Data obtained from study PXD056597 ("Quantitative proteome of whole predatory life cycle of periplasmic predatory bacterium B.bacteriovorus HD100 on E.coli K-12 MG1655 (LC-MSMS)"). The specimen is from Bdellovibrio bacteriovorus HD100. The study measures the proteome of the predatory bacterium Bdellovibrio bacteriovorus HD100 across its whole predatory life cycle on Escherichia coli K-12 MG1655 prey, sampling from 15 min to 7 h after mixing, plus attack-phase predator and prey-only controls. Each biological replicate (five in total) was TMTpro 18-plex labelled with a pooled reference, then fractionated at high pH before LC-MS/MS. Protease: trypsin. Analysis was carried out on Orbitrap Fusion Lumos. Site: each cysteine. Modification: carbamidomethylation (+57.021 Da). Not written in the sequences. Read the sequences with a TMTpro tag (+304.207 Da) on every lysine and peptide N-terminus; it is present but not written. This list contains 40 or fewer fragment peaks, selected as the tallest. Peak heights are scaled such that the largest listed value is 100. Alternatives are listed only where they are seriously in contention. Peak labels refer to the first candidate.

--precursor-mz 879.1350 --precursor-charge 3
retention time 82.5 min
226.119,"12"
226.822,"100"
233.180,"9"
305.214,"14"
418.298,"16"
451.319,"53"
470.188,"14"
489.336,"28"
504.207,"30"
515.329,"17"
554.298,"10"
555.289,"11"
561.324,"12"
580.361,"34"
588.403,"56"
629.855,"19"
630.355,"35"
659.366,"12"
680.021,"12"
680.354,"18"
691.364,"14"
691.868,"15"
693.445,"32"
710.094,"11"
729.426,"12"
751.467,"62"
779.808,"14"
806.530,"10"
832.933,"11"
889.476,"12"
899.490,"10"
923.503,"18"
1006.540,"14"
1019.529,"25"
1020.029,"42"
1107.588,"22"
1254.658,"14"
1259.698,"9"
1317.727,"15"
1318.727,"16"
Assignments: {"b4+": 751.467, "b3+": 588.403, "y5+": 630.355, "int PGSFD": 504.207, "b2+": 489.336, "y10-CH4SO+": 1107.588, "y8+": 923.503, "y4+": 515.329, "b1+": 418.298, "y12-CH4SO+ iso1": 1318.727, "y12-CH4SO+": 1317.727, "y12++ iso1": 691.868, "b9+": 1254.658, "y12++": 691.364, "intact tag": 305.214, "y9-CH4SO+": 1006.540, "y12-CH4SO++": 659.366, "y6+": 729.426}
Hits:
1. IAVYPGSFDPITM[Oxidation]GHVDIINR 0.90
Mods: oxidation on M13
Theoretical neutral mass: 2634.3800 Da
Error: +1.2 ppm
Matched intensity: 46%
Bonds covered: 9 of 20
Protein's organism: Bdellovibrio bacteriovorus
Neutral mass: 2634.383 Da